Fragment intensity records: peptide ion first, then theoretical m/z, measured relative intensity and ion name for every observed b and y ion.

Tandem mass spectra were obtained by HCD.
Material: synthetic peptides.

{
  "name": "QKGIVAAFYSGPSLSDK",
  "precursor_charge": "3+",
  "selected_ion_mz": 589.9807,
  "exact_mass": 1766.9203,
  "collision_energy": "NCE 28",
  "mz": [147.113, 257.161, 262.140, 323.674, 334.708, 349.172, 352.185, 395.701, 408.242, 477.232, 549.288, 597.372, 646.341, 668.409, 703.362, 790.394, 815.477, 820.438, 953.457, 1100.526],
  "rel": [17, 3, 7, 17, 3, 9, 3, 2, 7, 11, 9, 3, 32, 25, 53, 100, 34, 10, 40, 7],
  "assignment": ["y1+", "b2+", "y2+", "y6++", "b7++", "y3+", "y7++", "y8++", "b8++", "y9++", "y5+", "b6+", "y6+", "b7+", "y7+", "y8+", "b8+", "y16++", "y9+", "y10+"]
}

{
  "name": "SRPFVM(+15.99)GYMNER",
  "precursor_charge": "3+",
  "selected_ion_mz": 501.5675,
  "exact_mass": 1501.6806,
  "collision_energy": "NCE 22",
  "mz": [175.119, 244.140, 294.169, 304.162, 356.658, 367.686, 385.169, 396.197, 418.204, 458.686, 477.729, 488.262, 508.220, 543.249, 549.245, 587.330, 630.281, 712.308, 734.365, 769.330, 791.387, 916.365, 954.450],
  "rel": [7, 10, 9, 4, 10, 86, 5, 25, 34, 41, 28, 27, 7, 5, 91, 72, 17, 19, 13, 100, 29, 11, 8],
  "assignment": ["y1+", "b2+", "b5++", "y2+", "y5++", "b6++", "y6++", "b7++", "y3+", "y7++", "b8++", "b4+", "y8++", "b9++", "y4+", "b5+", "y10++", "y5+", "b6+", "y6+", "b7+", "y7+", "b8+"]
}

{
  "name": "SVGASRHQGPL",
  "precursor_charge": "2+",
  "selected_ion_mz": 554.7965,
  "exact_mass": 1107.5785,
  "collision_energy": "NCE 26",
  "mz": [187.108, 229.155, 286.176, 397.717, 414.235, 433.236, 461.746, 489.249, 511.281, 695.358, 823.417, 880.438, 922.485],
  "rel": [29, 51, 35, 15, 19, 13, 100, 23, 15, 49, 55, 44, 86],
  "assignment": ["b2+", "y2+", "y3+", "y7++", "y4+", "y8++", "y9++", "b10++", "y10++", "b7+", "b8+", "b9+", "y9+"]
}

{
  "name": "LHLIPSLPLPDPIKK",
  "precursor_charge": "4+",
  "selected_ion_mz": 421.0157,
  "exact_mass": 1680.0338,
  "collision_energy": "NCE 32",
  "mz": [147.113, 243.176, 251.150, 275.208, 287.689, 303.192, 331.205, 349.216, 364.234, 388.292, 405.758, 454.284, 477.318, 485.345, 574.371, 600.372, 661.403, 697.424, 774.487, 810.508, 907.561],
  "rel": [9, 16, 48, 19, 2, 9, 2, 24, 100, 4, 5, 7, 56, 62, 1, 7, 21, 77, 3, 5, 2],
  "assignment": ["y1+", "y4++", "b2+", "y2+", "b5++", "y8+++", "b6++", "y6++", "b3+", "y3+", "y7++", "y8++", "b4+", "y4+", "b5+", "y5+", "b6+", "y6+", "b7+", "y7+", "y8+"]
}

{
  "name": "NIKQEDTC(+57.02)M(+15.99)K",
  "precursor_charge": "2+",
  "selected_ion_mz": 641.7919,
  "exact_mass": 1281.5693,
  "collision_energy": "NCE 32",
  "mz": [147.113, 228.134, 294.148, 356.229, 454.179, 484.288, 528.228, 555.227, 584.770, 670.253, 728.357, 799.296, 927.355, 1055.450],
  "rel": [52, 37, 22, 8, 10, 14, 100, 35, 13, 23, 11, 41, 58, 81],
  "assignment": ["y1+", "b2+", "y2+", "b3+", "y3+", "b4+", "y8++", "y4+", "y9++", "y5+", "b6+", "y6+", "y7+", "y8+"]
}

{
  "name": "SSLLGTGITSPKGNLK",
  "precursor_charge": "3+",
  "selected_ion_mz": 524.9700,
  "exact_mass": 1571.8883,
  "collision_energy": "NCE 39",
  "mz": [147.113, 175.071, 216.134, 260.197, 288.155, 328.708, 372.224, 374.240, 422.748, 431.261, 479.290, 507.801, 558.325, 559.356, 586.835, 643.377, 656.409, 743.435, 743.441, 844.489, 957.573, 1014.594, 1172.663],
  "rel": [49, 34, 5, 12, 19, 10, 6, 4, 11, 33, 8, 24, 14, 9, 37, 12, 94, 64, 64, 100, 9, 20, 11],
  "assignment": ["y1+", "b2+", "y4++", "y2+", "b3+", "y6++", "y7++", "y3+", "y8++", "y4+", "y9++", "y10++", "y11++", "y5+", "y12++", "y13++", "y6+", "y15++", "y7+", "y8+", "y9+", "y10+", "y12+"]
}

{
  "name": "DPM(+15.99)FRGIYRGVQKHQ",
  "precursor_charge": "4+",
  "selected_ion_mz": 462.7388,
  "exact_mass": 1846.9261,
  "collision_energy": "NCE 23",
  "mz": [147.076, 213.087, 284.135, 332.150, 360.122, 447.921, 496.944, 508.275, 540.289, 545.956, 567.960, 578.307, 593.328, 718.859],
  "rel": [20, 8, 8, 8, 2, 11, 50, 9, 8, 100, 10, 59, 14, 2],
  "assignment": ["y1+", "b2+", "y2+", "b5++", "b3+", "y11+++", "y12+++", "y8++", "y4+", "y13+++", "b14+++", "y14+++", "y10++", "b12++"]
}

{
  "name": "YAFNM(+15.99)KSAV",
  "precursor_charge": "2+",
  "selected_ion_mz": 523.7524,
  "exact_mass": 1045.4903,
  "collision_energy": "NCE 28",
  "mz": [118.086, 189.123, 235.108, 333.168, 382.176, 386.178, 404.250, 406.702, 429.694, 442.221, 465.213, 496.219, 551.286, 643.254, 665.329, 771.349, 812.397, 858.381, 883.434, 929.419],
  "rel": [27, 17, 100, 4, 9, 2, 18, 48, 10, 12, 7, 3, 21, 6, 54, 4, 92, 11, 36, 15],
  "assignment": ["y1+", "y2+", "b2+", "y6++", "b3+", "b6++", "y4+", "y7++", "b7++", "y8++", "b8++", "b4+", "y5+", "b5+", "y6+", "b6+", "y7+", "b7+", "y8+", "b8+"]
}

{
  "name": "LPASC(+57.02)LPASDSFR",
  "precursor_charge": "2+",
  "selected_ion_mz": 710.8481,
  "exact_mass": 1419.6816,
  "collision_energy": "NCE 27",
  "mz": [175.119, 211.144, 282.181, 322.187, 369.213, 390.188, 409.219, 446.730, 524.246, 526.745, 529.244, 570.261, 605.780, 611.278, 642.328, 654.306, 682.315, 739.381, 779.368, 810.418, 892.452, 897.450, 1012.477, 1052.483, 1139.515, 1210.552, 1246.577, 1307.605],
  "rel": [2, 16, 12, 1, 8, 1, 11, 1, 2, 1, 19, 1, 1, 4, 21, 94, 4, 1, 100, 1, 18, 1, 4, 15, 23, 22, 1, 3],
  "assignment": ["y1+", "b2+", "b3+", "y2+", "b4+", "y7++", "y3+", "y8++", "y4+", "y9++", "b5+", "y10++", "y11++", "y5+", "b6+", "y12++", "y6+", "b7+", "y7+", "b8+", "y8+", "b9+", "b10+", "y9+", "y10+", "y11+", "b12+", "y12+"]
}

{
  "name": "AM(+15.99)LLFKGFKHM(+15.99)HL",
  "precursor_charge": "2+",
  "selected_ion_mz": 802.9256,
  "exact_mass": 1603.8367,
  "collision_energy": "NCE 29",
  "mz": [219.080, 269.161, 332.164, 416.196, 445.248, 553.255, 637.347, 693.889, 737.378, 828.419, 885.440, 1013.535],
  "rel": [62, 71, 100, 20, 22, 42, 28, 22, 30, 21, 61, 37],
  "assignment": ["b2+", "y2+", "b3+", "y3+", "b4+", "y4+", "y10++", "y11++", "b12++", "y6+", "y7+", "y8+"]
}

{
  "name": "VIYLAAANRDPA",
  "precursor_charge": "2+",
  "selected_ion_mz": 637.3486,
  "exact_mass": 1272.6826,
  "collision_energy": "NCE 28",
  "mz": [187.108, 213.160, 302.135, 322.162, 357.680, 376.223, 393.199, 449.741, 458.236, 489.307, 531.272, 544.298, 560.344, 572.279, 587.814, 631.381, 643.316, 702.419, 714.353, 785.390, 816.461, 898.474, 972.562, 1061.537, 1087.589, 1174.621],
  "rel": [49, 84, 8, 1, 1, 90, 3, 4, 7, 16, 13, 2, 13, 29, 1, 7, 48, 2, 78, 100, 1, 33, 4, 47, 21, 2],
  "assignment": ["y2+", "b2+", "y3+", "y6++", "y7++", "b3+", "y8++", "y9++", "y4+", "b4+", "y10++", "b10++", "b5+", "y5+", "y11++", "b6+", "y6+", "b7+", "y7+", "y8+", "b8+", "y9+", "b9+", "y10+", "b10+", "y11+"]
}